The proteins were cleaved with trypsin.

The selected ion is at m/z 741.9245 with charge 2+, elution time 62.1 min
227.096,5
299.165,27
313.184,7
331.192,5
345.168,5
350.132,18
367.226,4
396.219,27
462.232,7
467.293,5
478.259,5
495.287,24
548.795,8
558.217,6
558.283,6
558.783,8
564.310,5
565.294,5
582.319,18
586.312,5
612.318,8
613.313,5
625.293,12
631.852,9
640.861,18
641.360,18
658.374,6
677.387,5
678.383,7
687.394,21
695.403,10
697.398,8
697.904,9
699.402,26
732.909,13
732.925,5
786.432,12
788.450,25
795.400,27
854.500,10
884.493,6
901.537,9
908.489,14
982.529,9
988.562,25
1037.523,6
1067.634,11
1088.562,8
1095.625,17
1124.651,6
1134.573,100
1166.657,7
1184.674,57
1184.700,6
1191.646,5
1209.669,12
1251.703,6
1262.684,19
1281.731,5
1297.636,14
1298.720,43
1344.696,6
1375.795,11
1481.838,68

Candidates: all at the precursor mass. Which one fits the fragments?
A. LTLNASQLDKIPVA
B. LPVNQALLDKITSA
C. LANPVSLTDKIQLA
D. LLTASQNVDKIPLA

Option C: LANPVSLTDKIQLA.

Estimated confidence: confident
Peak labels:
331.192 y3
687.394 y6
788.450 y7
901.537 y8
988.562 y9
1184.700 y11
1298.720 y12
299.165 b3
396.219 b4
495.287 b5
582.319 b6
695.403 b7
640.861 b12^2
697.398 b13^2
313.184 y3-H2O
884.493 y8-NH3
1166.657 y11-H2O
641.360 y12-NH3^2
478.259 b5-NH3
564.310 b6-H2O
565.294 b6-NH3
677.387 b7-H2O
678.383 b7-NH3
1262.684 b12-H2O
631.852 b12-H2O^2
1375.795 b13-H2O
467.293 a5
732.925 p-H2O^2
613.313 int. PVSLTD
697.904 b13^2 isotope